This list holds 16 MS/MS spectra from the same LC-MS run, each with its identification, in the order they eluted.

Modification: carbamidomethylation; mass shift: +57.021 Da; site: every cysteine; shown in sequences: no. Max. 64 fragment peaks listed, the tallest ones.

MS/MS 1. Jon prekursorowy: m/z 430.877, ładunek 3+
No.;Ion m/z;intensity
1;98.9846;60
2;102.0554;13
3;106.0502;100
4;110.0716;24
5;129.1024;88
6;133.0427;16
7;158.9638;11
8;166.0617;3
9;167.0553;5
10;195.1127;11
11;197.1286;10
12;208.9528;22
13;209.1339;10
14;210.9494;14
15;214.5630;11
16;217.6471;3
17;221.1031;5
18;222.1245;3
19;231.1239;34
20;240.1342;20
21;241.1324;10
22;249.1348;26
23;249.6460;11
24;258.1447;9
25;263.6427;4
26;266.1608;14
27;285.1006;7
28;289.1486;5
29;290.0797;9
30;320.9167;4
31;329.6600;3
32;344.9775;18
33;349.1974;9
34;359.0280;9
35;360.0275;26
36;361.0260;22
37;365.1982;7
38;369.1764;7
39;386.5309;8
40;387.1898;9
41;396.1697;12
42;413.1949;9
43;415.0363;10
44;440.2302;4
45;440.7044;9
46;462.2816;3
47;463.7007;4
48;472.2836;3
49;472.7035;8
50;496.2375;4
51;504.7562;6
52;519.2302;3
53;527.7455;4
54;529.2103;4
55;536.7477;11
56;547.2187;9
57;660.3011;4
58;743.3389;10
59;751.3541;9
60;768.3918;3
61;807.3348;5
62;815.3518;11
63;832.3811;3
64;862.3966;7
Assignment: KHM(ox)LCEKEIS [almost certain, 99%]
Fragment annotation: 106.05 -> y(1), 249.13 -> b(2)-NH3, 110.07 -> immonium H, 133.04 -> immonium C(cam), 266.16 -> b(2), 102.06 -> immonium E, 396.17 -> b(3)-NH3, 815.35 -> b(6), 536.75 -> b(8)++, 349.20 -> b(3)-CH4SO, 413.19 -> b(3), 751.35 -> b(6)-CH4SO, 547.22 -> internal CEKE, 527.75 -> b(8)-H2O++, 263.64 -> b(4)++, 462.28 -> b(4)-CH4SO

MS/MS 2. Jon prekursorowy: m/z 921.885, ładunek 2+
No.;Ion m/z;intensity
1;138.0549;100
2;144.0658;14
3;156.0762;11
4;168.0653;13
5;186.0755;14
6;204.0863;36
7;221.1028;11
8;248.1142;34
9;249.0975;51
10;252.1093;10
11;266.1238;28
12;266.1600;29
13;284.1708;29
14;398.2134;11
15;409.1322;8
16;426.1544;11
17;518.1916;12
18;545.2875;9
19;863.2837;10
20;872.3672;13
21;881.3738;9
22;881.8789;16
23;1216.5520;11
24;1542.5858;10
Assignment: QHCHSDDTAM(ox)VFNHK [highly likely, 90%]
Fragment annotation: 249.10 -> b(2)-NH3, 248.11 -> b(2)-H2O, 266.16 -> y(2)-H2O, 284.17 -> y(2), 266.12 -> b(2), 426.15 -> b(3), 1216.55 -> y(11)-CH4SO, 398.21 -> y(3), 252.11 -> internal NH, 409.13 -> b(3)-NH3

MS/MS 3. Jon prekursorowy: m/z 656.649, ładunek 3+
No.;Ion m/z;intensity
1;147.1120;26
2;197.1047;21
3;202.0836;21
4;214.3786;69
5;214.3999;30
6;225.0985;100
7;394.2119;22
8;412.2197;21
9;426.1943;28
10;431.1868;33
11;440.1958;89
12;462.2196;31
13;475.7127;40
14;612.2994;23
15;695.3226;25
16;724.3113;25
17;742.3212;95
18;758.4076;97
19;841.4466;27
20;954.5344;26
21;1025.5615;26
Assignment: HSSVEAMHAIM(ox)PAKDAEK [highly likely, 90%]
Fragment annotation: 225.10 -> b(2), 758.41 -> y(7), 742.32 -> b(7), 440.20 -> b(8)++, 475.71 -> b(9)++, 431.19 -> b(8)-H2O++, 462.22 -> y(4), 841.45 -> y(8)-CH4SO, 1025.56 -> y(10)-CH4SO, 954.53 -> y(9)-CH4SO, 147.11 -> y(1), 724.31 -> b(7)-H2O, 612.30 -> internal PAKDAE, 197.10 -> a(2), 412.22 -> internal PAKD

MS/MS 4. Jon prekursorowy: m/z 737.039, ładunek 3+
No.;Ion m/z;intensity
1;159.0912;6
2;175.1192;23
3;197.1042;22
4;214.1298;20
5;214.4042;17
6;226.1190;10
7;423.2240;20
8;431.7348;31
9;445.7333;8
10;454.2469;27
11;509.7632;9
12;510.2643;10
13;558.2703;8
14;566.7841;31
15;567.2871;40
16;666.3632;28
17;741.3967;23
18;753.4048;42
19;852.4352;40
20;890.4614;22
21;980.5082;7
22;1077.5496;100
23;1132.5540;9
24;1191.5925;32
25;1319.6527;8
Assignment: GRPISQNHQNPQWVTQYR [almost certain, 99%]
Fragment annotation: 1077.55 -> y(8), 753.40 -> b(7), 852.44 -> y(6), 567.29 -> y(4), 1191.59 -> y(9), 566.78 -> b(10)++, 666.36 -> y(5), 175.12 -> y(1), 197.10 -> b(2)-NH3, 890.46 -> b(8), 214.13 -> b(2), 226.12 -> internal PQ, 510.26 -> b(9)++ isotope, 1132.55 -> b(10), 509.76 -> b(9)++, 445.73 -> b(8)++, 558.27 -> b(10)-NH3++, 1319.65 -> y(10), 159.09 -> immonium W

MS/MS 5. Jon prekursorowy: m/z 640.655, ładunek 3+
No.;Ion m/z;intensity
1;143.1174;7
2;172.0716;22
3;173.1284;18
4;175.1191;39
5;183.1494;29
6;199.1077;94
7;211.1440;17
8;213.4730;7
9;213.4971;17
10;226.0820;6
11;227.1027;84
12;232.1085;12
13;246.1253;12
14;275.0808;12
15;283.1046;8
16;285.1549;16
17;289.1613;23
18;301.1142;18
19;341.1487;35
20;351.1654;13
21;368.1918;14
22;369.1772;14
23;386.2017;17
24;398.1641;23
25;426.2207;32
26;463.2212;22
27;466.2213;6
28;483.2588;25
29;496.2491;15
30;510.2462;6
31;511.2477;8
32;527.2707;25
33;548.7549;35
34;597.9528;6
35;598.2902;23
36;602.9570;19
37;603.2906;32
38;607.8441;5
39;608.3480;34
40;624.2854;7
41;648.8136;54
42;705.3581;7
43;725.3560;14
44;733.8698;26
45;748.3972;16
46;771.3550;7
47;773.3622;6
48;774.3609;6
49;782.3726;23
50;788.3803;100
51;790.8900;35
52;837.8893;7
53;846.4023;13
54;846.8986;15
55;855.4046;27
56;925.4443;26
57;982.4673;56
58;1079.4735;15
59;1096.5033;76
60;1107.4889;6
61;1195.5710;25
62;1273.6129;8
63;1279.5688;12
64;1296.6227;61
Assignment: IPENGITVNGHFNTHNR [almost certain, 99%]
Fragment annotation: 788.38 -> y(6), 199.11 -> internal PE-CO, 227.10 -> internal PE, 1096.50 -> y(9), 1296.62 -> y(11), 982.47 -> y(8), 648.81 -> y(11)++, 175.12 -> y(1), 341.15 -> internal PEN, 548.75 -> y(9)++, 790.89 -> y(14)++, 426.22 -> y(3), 603.29 -> y(16)+++ isotope, 183.15 -> a(2), 855.40 -> y(15)++, 925.44 -> y(7), 733.87 -> y(13)++, 527.27 -> y(4), 483.26 -> a(5), 1195.57 -> y(10), 398.16 -> internal PENG, 598.29 -> y(10)++, 782.37 -> y(14)-NH3++, 289.16 -> y(2), 463.22 -> y(7)++, 172.07 -> internal NG, 602.96 -> y(16)+++, 301.11 -> internal ENG, 386.20 -> internal NGIT, 211.14 -> b(2), 285.15 -> internal NGI, 1079.47 -> y(9)-NH3, 846.90 -> y(15)-NH3++, 725.36 -> y(13)-NH3++, 846.40 -> y(15)-H2O++, 283.10 -> internal ENG-H2O, 511.25 -> b(5), 624.29 -> y(5)-NH3, 771.36 -> y(6)-NH3, 705.36 -> y(12)++, 510.25 -> y(4)-NH3

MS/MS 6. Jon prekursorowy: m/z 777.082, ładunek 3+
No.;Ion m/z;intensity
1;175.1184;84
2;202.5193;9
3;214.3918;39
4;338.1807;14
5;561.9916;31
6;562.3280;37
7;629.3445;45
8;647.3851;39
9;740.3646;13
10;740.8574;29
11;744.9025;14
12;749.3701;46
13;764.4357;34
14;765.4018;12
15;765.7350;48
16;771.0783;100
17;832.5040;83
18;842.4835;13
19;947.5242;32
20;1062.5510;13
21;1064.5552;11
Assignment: QSLDSDRPVIRDDGKPVIYR [highly likely, 90%]
Fragment annotation: 771.08 -> p-H2O+++, 175.12 -> y(1), 832.50 -> y(7), 749.37 -> b(13)++, 647.39 -> y(5), 764.44 -> y(13)++, 947.52 -> y(8), 740.86 -> b(13)-NH3++, 338.18 -> y(2), 1062.55 -> y(9), 740.36 -> b(13)-H2O++, 842.48 -> y(14)++

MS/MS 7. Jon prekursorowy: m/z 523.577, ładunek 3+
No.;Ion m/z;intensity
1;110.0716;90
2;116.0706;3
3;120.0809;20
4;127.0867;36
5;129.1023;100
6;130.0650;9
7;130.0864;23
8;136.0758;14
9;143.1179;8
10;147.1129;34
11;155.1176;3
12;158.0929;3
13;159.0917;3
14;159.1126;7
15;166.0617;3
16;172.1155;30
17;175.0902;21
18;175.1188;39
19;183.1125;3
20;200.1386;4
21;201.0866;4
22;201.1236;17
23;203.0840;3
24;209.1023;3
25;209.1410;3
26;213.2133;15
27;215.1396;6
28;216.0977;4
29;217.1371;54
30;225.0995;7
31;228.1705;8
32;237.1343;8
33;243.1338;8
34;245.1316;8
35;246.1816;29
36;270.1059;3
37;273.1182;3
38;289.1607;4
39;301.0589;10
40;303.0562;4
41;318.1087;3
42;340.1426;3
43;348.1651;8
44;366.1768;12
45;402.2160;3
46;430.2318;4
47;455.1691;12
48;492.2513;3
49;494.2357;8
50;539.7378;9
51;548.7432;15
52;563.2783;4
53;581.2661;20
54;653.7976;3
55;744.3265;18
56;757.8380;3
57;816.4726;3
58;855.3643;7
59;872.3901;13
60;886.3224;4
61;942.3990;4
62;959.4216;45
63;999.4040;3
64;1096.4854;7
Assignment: MIEVHSQYSGFDR [almost certain, 99%]
Fragment annotation: 110.07 -> immonium H, 217.14 -> a(2), 959.42 -> y(8), 175.12 -> y(1), 581.27 -> y(5), 120.08 -> immonium F, 744.33 -> y(6), 548.74 -> y(9)++, 136.08 -> immonium Y, 872.39 -> y(7), 366.18 -> internal EVH, 539.74 -> y(9)-H2O++, 243.13 -> internal IE, 494.24 -> y(4), 348.17 -> internal EVH-H2O, 237.13 -> internal VH, 245.13 -> b(2), 1096.49 -> y(9), 225.10 -> internal HS, 855.36 -> y(7)-NH3, 215.14 -> internal IE-CO, 942.40 -> y(8)-NH3, 216.10 -> internal SQ, 653.80 -> y(11)-H2O++, 158.09 -> y(1)-NH3, 209.14 -> internal VH-CO, 273.12 -> y(2)-NH3

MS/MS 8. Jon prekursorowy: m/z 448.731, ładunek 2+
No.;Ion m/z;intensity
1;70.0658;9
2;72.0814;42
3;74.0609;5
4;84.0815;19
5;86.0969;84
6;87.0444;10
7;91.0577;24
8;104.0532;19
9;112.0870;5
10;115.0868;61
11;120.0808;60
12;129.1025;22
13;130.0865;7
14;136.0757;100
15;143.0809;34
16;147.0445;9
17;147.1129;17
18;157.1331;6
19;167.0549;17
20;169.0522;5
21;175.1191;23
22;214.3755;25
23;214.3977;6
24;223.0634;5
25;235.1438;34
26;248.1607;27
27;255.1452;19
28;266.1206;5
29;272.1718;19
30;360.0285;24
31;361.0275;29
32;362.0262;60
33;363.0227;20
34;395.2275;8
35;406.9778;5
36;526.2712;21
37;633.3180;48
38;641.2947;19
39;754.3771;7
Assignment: AALDMFTK [almost certain, 99%]
Fragment annotation: 86.10 -> immonium L/I, 115.09 -> a(2), 120.08 -> immonium F, 143.08 -> b(2), 248.16 -> y(2), 129.10 -> y(1)-H2O, 526.27 -> y(4), 84.08 -> immonium K-NH3, 641.29 -> y(5), 104.05 -> immonium M, 147.11 -> y(1), 395.23 -> y(3), 754.38 -> y(6), 130.09 -> y(1)-NH3, 74.06 -> immonium T

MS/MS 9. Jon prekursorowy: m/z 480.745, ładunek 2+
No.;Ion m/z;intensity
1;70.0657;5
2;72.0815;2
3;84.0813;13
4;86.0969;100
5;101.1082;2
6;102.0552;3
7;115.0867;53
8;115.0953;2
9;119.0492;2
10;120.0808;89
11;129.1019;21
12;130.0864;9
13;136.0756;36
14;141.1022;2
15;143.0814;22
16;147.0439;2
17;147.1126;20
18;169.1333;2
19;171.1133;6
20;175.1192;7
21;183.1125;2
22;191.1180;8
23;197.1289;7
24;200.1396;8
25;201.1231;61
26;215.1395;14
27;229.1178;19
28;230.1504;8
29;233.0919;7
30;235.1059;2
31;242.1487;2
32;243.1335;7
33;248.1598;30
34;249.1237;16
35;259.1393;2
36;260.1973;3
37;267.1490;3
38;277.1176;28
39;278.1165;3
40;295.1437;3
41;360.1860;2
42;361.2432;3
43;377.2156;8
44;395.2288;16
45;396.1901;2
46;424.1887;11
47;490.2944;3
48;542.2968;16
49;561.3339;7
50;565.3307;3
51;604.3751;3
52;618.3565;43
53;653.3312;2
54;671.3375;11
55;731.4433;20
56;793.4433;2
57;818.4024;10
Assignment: AAFEFFTK [almost certain, 99%]
Fragment annotation: 120.08 -> immonium F, 115.09 -> a(2), 248.16 -> y(2), 143.08 -> b(2), 129.10 -> y(1)-H2O, 147.11 -> y(1), 542.30 -> y(4), 395.23 -> y(3), 84.08 -> immonium K-NH3, 671.34 -> y(5), 424.19 -> internal FEF, 818.40 -> y(6), 130.09 -> y(1)-NH3, 230.15 -> y(2)-H2O, 377.22 -> y(3)-H2O, 102.06 -> immonium E, 396.19 -> internal FFT, 653.33 -> y(5)-H2O, 101.11 -> immonium K
Probably co-isolated: DIIGALTTR, charge 2, m/z 480.28; its peaks: 175.12 -> y(1), 229.12 -> b(2), 490.29 -> y(4), 561.33 -> y(5), 618.36 -> y(6), 731.44 -> y(7)

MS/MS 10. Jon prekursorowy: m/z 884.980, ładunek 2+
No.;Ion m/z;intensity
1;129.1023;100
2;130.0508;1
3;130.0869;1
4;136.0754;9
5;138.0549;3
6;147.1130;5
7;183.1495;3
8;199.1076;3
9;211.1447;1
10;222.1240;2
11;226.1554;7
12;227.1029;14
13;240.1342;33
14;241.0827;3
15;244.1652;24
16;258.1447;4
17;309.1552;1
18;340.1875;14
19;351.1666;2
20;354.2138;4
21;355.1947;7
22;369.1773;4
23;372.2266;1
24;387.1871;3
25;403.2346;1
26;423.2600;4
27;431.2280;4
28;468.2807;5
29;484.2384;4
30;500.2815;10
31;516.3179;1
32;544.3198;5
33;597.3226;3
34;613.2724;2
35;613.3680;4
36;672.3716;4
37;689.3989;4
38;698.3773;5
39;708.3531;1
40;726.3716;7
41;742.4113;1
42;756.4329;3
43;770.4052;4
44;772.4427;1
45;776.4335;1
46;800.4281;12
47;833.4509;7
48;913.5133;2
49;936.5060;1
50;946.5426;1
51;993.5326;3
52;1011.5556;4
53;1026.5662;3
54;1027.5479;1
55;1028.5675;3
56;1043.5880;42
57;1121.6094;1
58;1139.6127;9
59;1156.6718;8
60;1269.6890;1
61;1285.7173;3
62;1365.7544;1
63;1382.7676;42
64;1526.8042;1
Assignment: (ac)-SEKPELPLGYLGAQPK [almost certain, 98%]
Fragment annotation: 129.10 -> y(1)-H2O, 1043.59 -> y(10), 1382.77 -> y(13), 240.13 -> internal EK-H2O, 244.17 -> y(2), 227.10 -> internal PE, 340.19 -> internal PEL, 500.28 -> y(5), 136.08 -> immonium Y, 1156.67 -> y(11), 726.37 -> b(6), 833.45 -> y(8), 355.19 -> y(3)-NH3, 226.16 -> y(2)-H2O, 468.28 -> internal KPEL, 698.38 -> a(6), 147.11 -> y(1), 369.18 -> b(3)-H2O, 613.37 -> y(6), 354.21 -> y(3)-H2O, 258.14 -> internal EK, 431.23 -> internal PLGY, 484.24 -> b(4), 993.53 -> b(9), 199.11 -> internal PE-CO, 387.19 -> b(3), 241.08 -> b(2)-H2O, 1285.72 -> y(12), 1026.57 -> y(10)-NH3, 183.15 -> internal LP-CO, 613.27 -> b(5), 946.54 -> y(9), 1365.75 -> y(13)-NH3, 708.35 -> b(6)-H2O, 936.51 -> b(8), 372.23 -> y(3), 130.05 -> b(1), 776.43 -> y(7), 211.14 -> internal LP, 130.09 -> y(1)-NH3, 1269.69 -> b(11)

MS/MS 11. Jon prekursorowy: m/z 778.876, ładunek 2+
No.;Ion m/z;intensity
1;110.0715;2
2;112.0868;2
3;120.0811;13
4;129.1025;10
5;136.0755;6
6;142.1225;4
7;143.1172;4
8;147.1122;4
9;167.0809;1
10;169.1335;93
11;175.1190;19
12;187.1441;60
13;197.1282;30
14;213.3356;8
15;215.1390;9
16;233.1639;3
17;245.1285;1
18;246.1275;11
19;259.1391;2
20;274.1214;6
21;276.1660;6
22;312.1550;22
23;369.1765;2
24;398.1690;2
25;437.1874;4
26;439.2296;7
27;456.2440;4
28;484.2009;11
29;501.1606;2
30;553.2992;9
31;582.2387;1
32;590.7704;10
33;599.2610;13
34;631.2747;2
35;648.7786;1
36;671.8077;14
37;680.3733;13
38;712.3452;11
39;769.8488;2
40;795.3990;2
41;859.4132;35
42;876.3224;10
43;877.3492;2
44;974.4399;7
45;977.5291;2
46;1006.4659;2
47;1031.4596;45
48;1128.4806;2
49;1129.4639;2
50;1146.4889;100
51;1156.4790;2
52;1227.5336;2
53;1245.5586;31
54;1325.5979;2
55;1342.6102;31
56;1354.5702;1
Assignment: TIPVDGDFLCYTR [almost certain, 99%]
Fragment annotation: 1146.49 -> y(9), 187.14 -> a(2), 1031.46 -> y(8), 859.41 -> y(6), 1245.56 -> y(10), 1342.61 -> y(11), 197.13 -> b(2)-H2O, 312.16 -> internal PVD, 175.12 -> y(1), 671.81 -> y(11)++, 599.26 -> y(4), 120.08 -> immonium F, 246.13 -> internal LC-CO, 712.35 -> y(5), 484.20 -> internal PVDGD, 215.14 -> b(2), 974.44 -> y(7), 439.23 -> y(3), 274.12 -> internal LC, 276.17 -> y(2), 136.08 -> immonium Y, 437.19 -> internal LCY, 259.14 -> y(2)-NH3, 1128.48 -> y(9)-H2O, 112.09 -> immonium R-NH3, 631.27 -> internal PVDGDF, 1129.46 -> y(9)-NH3, 369.18 -> internal PVDG, 582.24 -> y(4)-NH3

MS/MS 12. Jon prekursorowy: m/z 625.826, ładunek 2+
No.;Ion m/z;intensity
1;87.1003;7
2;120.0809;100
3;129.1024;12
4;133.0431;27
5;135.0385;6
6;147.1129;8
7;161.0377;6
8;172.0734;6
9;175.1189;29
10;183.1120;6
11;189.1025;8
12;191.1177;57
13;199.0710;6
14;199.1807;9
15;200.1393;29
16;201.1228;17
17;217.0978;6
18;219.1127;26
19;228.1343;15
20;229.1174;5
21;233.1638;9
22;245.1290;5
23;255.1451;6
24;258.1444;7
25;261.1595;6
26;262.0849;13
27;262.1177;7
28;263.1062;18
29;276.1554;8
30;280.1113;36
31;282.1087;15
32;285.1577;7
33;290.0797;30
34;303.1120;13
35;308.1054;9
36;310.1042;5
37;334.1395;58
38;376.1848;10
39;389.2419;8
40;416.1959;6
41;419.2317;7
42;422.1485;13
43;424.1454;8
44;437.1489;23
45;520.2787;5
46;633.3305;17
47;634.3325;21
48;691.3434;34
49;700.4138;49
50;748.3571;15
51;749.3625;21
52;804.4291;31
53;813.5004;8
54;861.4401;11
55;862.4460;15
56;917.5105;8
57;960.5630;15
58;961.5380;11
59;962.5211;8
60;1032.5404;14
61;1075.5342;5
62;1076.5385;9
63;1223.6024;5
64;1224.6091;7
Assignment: AFDILGNMLEK [almost certain, 99%]
Fragment annotation: 120.08 -> immonium F, 334.14 -> b(3), 191.12 -> a(2), 691.34 -> y(6), 804.43 -> y(7), 219.11 -> b(2), 1032.54 -> y(9), 303.11 -> internal GNM, 129.10 -> y(1)-H2O, 376.18 -> internal FDI, 276.16 -> y(2), 147.11 -> y(1), 917.51 -> y(8), 389.24 -> y(3), 258.14 -> y(2)-H2O, 285.16 -> internal LGN, 416.20 -> internal LGNM, 520.28 -> y(4)

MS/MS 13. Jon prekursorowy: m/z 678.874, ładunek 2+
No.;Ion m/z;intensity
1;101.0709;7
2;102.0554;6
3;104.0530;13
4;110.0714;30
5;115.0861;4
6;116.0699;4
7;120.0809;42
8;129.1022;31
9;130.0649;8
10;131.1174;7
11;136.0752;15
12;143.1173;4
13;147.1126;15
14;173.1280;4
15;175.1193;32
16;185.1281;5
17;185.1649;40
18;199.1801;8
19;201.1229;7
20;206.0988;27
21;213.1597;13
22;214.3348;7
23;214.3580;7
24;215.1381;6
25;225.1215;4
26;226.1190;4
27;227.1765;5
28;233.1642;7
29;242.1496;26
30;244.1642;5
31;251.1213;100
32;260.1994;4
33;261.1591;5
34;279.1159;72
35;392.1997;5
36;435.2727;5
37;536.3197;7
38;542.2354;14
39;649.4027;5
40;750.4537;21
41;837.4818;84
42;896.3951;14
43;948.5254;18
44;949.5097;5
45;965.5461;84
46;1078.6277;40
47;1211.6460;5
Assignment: MFIQSTLTFLR [almost certain, 99%]
Fragment annotation: 251.12 -> a(2), 837.48 -> y(7), 965.55 -> y(8), 279.12 -> b(2), 120.08 -> immonium F, 1078.63 -> y(9), 175.12 -> y(1), 242.15 -> internal IQ, 750.45 -> y(6), 948.53 -> y(8)-NH3, 104.05 -> immonium M, 536.32 -> y(4), 101.07 -> immonium Q, 233.16 -> internal FI-CO, 215.14 -> internal TL, 435.27 -> y(3), 392.20 -> b(3), 649.40 -> y(5), 261.16 -> internal FI

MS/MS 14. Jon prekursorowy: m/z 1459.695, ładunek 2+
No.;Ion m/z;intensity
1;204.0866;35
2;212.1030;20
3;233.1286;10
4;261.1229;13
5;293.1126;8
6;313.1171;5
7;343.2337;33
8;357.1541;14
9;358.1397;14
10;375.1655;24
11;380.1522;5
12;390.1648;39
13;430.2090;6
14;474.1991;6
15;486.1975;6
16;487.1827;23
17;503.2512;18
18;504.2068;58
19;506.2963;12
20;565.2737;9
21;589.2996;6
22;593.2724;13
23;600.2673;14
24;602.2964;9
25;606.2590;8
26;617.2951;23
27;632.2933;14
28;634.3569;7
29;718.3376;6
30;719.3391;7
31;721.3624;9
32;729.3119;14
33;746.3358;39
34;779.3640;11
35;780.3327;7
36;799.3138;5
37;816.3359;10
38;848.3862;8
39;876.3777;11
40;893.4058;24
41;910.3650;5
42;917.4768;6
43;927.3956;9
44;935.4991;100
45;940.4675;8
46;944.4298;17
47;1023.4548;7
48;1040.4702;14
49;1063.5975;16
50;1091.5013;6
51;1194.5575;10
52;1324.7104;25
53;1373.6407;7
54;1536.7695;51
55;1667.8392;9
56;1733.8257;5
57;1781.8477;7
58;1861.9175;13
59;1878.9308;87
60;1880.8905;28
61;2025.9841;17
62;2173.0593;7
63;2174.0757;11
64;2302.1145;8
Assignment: NPYEIEFFPNMPDNFKPGFGAYPVK [almost certain, 99%]
Fragment annotation: 935.50 -> y(9), 1878.93 -> y(17), 504.21 -> b(4), 1536.77 -> y(14), 390.16 -> internal PYE, 746.34 -> b(6), 343.23 -> y(3), 1324.71 -> y(12), 375.17 -> b(3), 893.41 -> b(7), 617.30 -> b(5), 487.18 -> b(4)-NH3, 212.10 -> b(2), 503.25 -> internal PYEI, 2025.98 -> y(18), 1063.60 -> y(10), 632.29 -> internal PYEIE, 1040.47 -> b(8), 357.15 -> b(3)-H2O, 600.27 -> b(5)-NH3, 729.31 -> b(6)-NH3, 358.14 -> b(3)-NH3, 261.12 -> internal PY, 593.27 -> internal PGFGAY, 1861.92 -> y(17)-NH3, 506.30 -> y(4), 779.36 -> internal PYEIEF, 876.38 -> b(7)-NH3, 2174.08 -> y(19) isotope, 233.13 -> internal PY-CO, 1667.84 -> y(15), 602.30 -> internal PDNFK, 293.11 -> internal YE, 2302.11 -> y(20), 2173.06 -> y(19), 634.36 -> y(6), 1023.45 -> b(8)-NH3, 1781.85 -> y(16), 486.20 -> b(4)-H2O, 718.34 -> a(6), 430.21 -> internal PGFGA, 474.20 -> internal PDNF, 589.30 -> a(5)

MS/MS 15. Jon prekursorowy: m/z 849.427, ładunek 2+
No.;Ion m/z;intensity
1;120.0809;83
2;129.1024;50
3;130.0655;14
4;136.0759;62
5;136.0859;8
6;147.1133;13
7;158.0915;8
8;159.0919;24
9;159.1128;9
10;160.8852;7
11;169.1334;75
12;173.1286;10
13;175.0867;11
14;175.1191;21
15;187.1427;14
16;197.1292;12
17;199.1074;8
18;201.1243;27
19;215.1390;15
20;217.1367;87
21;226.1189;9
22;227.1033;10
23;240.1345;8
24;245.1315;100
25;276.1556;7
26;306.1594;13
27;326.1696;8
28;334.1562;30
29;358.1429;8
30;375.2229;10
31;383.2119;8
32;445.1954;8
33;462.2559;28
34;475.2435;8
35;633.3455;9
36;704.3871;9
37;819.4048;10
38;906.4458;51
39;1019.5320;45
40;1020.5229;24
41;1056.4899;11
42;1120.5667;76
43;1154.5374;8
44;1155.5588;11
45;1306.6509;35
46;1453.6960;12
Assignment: LMFWTISDELSVEK [almost certain, 99%]
Fragment annotation: 245.13 -> b(2), 217.14 -> a(2), 120.08 -> immonium F, 1120.57 -> y(10), 906.45 -> y(8), 129.10 -> y(1)-H2O, 1019.53 -> y(9), 1306.65 -> y(11), 334.16 -> internal FW, 462.26 -> y(4), 201.12 -> internal IS, 159.09 -> immonium W, 215.14 -> internal TI, 187.14 -> internal TI-CO, 306.16 -> internal FW-CO, 147.11 -> y(1), 197.13 -> internal TI-H2O, 1453.70 -> y(12), 375.22 -> y(3), 173.13 -> internal IS-CO, 819.40 -> y(7), 704.39 -> y(6), 445.20 -> internal ISDE, 276.16 -> y(2)

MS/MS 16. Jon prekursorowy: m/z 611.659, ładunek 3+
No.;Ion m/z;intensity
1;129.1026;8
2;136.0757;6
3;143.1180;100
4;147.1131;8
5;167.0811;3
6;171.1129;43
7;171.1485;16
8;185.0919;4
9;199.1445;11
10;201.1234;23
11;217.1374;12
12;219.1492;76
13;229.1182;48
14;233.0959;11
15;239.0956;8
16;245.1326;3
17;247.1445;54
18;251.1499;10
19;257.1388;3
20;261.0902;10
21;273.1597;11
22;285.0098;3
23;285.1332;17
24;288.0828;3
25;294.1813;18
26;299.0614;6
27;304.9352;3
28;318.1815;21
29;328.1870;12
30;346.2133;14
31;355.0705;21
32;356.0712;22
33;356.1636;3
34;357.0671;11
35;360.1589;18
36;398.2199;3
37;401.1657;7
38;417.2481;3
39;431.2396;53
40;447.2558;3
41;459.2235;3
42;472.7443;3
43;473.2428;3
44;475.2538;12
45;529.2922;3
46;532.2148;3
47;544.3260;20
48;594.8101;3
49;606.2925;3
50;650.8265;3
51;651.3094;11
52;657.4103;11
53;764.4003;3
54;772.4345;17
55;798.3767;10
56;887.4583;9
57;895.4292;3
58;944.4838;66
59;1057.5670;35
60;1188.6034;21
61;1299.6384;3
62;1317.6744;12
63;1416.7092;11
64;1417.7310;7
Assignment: AVFVVEMLGDDIIHFK [almost certain, 99%]
Fragment annotation: 143.12 -> a(2), 219.15 -> internal VF-CO, 944.48 -> y(8), 247.14 -> internal VF, 431.24 -> y(3), 229.12 -> internal VE, 171.11 -> b(2), 1057.57 -> y(9), 201.12 -> internal VE-CO, 318.18 -> b(3), 1188.60 -> y(10), 544.33 -> y(4), 360.16 -> internal VEM, 294.18 -> y(2), 285.13 -> internal HF, 772.43 -> y(6), 171.15 -> internal VV-CO, 346.21 -> internal VFV, 1317.67 -> y(11), 475.25 -> internal FVVE, 328.19 -> internal VVE, 217.14 -> internal ML-CO, 657.41 -> y(5), 1416.71 -> y(12), 199.14 -> internal VV, 233.10 -> internal EM-CO, 261.09 -> internal EM, 251.15 -> internal IH, 887.46 -> y(7), 129.10 -> y(1)-H2O, 147.11 -> y(1), 401.17 -> internal LGDD, 417.25 -> b(4), 473.24 -> internal VEML, 245.13 -> internal ML, 257.14 -> internal HF-CO, 1299.64 -> y(11)-H2O, 529.29 -> y(9)++, 288.08 -> internal GDD, 594.81 -> y(10)++, 650.83 -> y(11)-NH3++, 472.74 -> y(8)++, 398.22 -> internal IHF

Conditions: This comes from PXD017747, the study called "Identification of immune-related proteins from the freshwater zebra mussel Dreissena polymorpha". Sample species: Dreissena polymorpha. The peptides result from digestion with trypsin. The instrument used was Q Exactive HF.